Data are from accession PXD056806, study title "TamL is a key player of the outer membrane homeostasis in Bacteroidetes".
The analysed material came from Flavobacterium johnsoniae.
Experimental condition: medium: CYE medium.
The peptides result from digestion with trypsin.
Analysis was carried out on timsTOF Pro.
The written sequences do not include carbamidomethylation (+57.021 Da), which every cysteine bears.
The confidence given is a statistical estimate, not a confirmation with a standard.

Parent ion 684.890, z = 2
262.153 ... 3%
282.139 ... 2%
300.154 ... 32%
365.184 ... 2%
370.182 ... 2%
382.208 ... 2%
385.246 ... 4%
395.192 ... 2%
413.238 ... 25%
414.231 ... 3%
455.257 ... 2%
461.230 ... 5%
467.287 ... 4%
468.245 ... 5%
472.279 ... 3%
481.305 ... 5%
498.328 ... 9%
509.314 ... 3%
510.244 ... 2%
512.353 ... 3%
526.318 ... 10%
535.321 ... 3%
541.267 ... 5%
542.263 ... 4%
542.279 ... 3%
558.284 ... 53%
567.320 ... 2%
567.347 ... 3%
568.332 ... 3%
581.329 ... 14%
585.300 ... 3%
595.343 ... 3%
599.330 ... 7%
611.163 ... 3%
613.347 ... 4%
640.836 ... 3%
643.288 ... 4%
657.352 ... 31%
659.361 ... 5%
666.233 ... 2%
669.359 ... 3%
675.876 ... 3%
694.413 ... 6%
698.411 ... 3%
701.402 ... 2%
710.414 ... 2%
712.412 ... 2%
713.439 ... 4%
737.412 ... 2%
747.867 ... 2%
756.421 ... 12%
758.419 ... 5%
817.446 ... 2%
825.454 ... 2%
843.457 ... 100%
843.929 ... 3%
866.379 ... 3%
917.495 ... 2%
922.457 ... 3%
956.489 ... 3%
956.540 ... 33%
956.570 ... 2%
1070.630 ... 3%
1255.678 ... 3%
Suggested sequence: LGELLSVVPAENK [confident]
Modifications: none
Monoisotopic mass: 1367.7660 Da
Neutral mass: 1367.765 Da
Order taken from the database: G2-E3, A10-K13
Assigned peaks: 282.14 [b3-H2O]; 300.15 [b3]; 413.24 [b4]; 461.23 [y4]; 498.33 [a5]; 526.32 [b5]; 535.32 [y10^2]; 541.27 [y5-NH3]; 558.28 [y5]; 595.34 [b6-H2O]; 613.35 [b6]; 657.35 [y6]; 675.88 [precursor-H2O^2]; 694.41 [b7-H2O]; 712.41 [b7]; 756.42 [y7]; 825.45 [y8-H2O]; 843.46 [y8]; 956.54 [y9]; 1255.68 [y12]